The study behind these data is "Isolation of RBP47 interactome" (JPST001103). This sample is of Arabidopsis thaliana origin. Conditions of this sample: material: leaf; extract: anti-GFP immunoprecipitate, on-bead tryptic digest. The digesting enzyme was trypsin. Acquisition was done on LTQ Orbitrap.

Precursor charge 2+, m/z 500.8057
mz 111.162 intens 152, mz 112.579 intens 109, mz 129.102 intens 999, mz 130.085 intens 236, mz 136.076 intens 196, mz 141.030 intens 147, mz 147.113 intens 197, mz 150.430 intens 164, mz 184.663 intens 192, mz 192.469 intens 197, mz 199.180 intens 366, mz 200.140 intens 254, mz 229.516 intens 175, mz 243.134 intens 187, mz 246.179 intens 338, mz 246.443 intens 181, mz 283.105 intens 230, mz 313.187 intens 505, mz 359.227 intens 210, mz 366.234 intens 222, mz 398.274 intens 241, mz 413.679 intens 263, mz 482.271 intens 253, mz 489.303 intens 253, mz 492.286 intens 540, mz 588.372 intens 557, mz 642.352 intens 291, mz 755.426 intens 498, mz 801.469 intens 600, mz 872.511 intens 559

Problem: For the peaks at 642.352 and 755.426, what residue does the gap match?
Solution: Peak-to-peak difference 113.074; matches leucine or isoleucine (L/I), residue mass 113.084.

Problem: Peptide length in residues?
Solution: 9 residues long.

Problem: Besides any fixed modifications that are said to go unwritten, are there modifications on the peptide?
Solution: Negative.

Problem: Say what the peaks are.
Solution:
* 129.102 = y1-H2O
* 130.085 = y1-NH3
* 147.113 = y1
* 200.140 = b2
* 246.179 = y2
* 492.286 = p-NH3^2+
* 642.352 = b6
* 755.426 = b7
* 801.469 = y7
* 872.511 = y8

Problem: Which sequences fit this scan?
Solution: KAVDDLIVK
Estimated probability: 99%

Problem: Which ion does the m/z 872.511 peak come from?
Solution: mz=872.511; ion=y8; description=the last 8 residues (AVDDLIVK), charge 1+